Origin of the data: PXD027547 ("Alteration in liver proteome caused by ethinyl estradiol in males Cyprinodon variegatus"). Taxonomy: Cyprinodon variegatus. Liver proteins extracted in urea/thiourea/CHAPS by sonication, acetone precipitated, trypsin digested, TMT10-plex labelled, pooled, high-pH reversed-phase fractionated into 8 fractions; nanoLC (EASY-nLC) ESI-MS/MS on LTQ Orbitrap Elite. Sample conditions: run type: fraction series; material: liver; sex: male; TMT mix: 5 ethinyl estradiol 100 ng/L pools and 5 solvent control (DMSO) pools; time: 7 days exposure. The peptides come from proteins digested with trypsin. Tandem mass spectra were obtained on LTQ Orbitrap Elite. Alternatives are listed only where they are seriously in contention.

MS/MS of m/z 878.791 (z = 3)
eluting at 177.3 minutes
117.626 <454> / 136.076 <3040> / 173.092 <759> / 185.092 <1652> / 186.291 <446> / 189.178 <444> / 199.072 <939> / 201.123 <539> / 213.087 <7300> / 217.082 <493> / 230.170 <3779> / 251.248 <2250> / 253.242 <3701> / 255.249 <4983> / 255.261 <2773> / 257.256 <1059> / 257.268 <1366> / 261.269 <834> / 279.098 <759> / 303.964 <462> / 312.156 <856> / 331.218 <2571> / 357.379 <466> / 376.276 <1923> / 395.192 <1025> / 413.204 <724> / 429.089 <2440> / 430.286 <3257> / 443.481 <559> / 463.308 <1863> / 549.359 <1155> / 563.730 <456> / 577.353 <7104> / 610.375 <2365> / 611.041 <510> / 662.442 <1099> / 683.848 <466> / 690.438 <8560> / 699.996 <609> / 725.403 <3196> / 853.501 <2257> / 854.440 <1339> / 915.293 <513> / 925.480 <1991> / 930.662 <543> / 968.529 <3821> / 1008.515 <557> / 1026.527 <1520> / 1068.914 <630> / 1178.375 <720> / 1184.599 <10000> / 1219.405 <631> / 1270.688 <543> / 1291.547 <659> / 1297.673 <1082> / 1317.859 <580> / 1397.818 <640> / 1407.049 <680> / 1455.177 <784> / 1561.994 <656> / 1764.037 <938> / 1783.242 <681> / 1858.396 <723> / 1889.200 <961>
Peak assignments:
- y_1+, 376.276
- y_2+, 463.308
- y_3+, 610.375
- y_4+, 725.403
- y_5+, 854.440
- y_6+, 925.480
- y_7+, 1026.527
- b_1+, 331.218
- b_2+, 430.286
- b_3+, 577.353
- b_4+, 690.438
- b_5+, 853.501
- b_6+, 968.529
- b_8+, 1184.599
- y_7-H2O+, 1008.515
- a_3+, 549.359
- a_4+, 662.442
- internal-TA, 173.092
- internal-PD-CO, 185.092
- internal-DT-H2O, 199.072
- internal-VT, 201.123
- internal-PD, 213.087
- internal-DT, 217.082
- internal-YD, 279.098
- internal-PDV, 312.156
- internal-PDVT, 413.204
- imm(Y), 136.076
- cleaved tag, 230.170
Top candidate: [+229.1629]-TVFLYDTDLPDVTAEDFSK[+229.1629]
Confidence in the match: 99%
Chemical formula: C115[13C]8H186N22[15N]2O39
Calculated monoisotopic mass: 2633.3518 Da
Backbone bonds with an ion: 14 of 18
Measured neutral mass: 2633.351 Da
Order not fixed by the main ion series: T7-D8, L9-V12